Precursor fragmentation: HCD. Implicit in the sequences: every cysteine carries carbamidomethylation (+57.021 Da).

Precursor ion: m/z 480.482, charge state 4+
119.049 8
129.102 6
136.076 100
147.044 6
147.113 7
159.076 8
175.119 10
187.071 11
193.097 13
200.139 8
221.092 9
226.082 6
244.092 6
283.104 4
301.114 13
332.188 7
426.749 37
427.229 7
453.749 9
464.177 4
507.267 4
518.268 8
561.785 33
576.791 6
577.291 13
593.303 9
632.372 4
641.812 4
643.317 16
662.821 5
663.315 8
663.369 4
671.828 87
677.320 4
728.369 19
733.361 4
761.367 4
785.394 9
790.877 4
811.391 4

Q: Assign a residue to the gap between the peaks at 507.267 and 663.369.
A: The observed gap, 156.102, agrees with the residue mass of arginine (R), 156.101.

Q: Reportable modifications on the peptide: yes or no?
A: Nope.

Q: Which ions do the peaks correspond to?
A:
175.119	y1
507.267	y4
663.369	y5
332.188	y5^2+
453.749	y7^2+
518.268	y8^2+
561.785	y9^2+
643.317	y10^2+
671.828	y11^2+
728.369	y12^2+
785.394	y13^2+
221.092	b2
464.177	b4
761.367	y6-NH3
662.821	y11-H2O^2+
663.315	y11-NH3^2+
193.097	a2
159.076	int(GE-CO)
187.071	int(GE)
226.082	int(EN-H2O)
244.092	int(EN)
283.104	int(GEN-H2O)
301.114	int(GEN)
136.076	immonium Y

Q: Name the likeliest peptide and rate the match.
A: YGENIGYSEKDRFQGR
Confidence: 99%